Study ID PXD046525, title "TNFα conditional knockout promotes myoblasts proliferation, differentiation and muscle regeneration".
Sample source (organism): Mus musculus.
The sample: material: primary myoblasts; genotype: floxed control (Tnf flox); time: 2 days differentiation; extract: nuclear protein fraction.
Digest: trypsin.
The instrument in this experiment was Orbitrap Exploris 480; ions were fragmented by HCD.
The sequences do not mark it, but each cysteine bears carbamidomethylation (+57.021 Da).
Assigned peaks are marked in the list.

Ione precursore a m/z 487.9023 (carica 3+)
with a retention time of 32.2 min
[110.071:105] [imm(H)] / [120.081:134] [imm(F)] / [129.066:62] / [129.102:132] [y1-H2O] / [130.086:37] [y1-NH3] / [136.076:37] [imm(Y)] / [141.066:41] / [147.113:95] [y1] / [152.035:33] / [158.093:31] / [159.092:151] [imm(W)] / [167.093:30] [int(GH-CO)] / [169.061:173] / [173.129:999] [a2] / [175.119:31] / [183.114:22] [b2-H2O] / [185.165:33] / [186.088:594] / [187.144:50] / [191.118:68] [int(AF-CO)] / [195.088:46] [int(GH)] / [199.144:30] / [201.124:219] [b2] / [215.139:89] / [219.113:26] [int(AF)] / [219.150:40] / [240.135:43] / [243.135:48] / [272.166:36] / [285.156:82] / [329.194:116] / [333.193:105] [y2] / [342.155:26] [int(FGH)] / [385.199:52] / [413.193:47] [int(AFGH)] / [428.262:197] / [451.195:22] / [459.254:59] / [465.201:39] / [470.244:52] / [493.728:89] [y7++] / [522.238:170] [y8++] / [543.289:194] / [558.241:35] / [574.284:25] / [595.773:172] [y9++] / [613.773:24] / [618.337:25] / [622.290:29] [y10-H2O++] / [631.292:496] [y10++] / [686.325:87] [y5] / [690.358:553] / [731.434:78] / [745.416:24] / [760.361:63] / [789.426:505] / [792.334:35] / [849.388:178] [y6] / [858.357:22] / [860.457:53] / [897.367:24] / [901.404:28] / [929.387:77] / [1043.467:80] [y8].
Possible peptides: {"SLAFGHYSEHWK": "99%"}
Elemental formula: C69H92N18O18; Calculated monoisotopic mass: 1460.6837 Da; Precursor error: +0.9 ppm; Backbone bonds with an ion: 8 of 11; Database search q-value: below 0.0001; Protein: Cytochrome P450 1B1 (Cyp1b1, Q64429); Location: 131-142; Observed mass: 1460.685 Da; Order not fixed by the main ion series: S1-L2, S8-H10
Probably mixed in: GQVFDVGPR, charge 2, m/z 487.76; its peaks: 175.119 y1 | 186.088 b2 | 285.156 b3 | 329.194 y3 | 428.262 y4 | 543.289 y5 | 690.358 y6 | 789.426 y7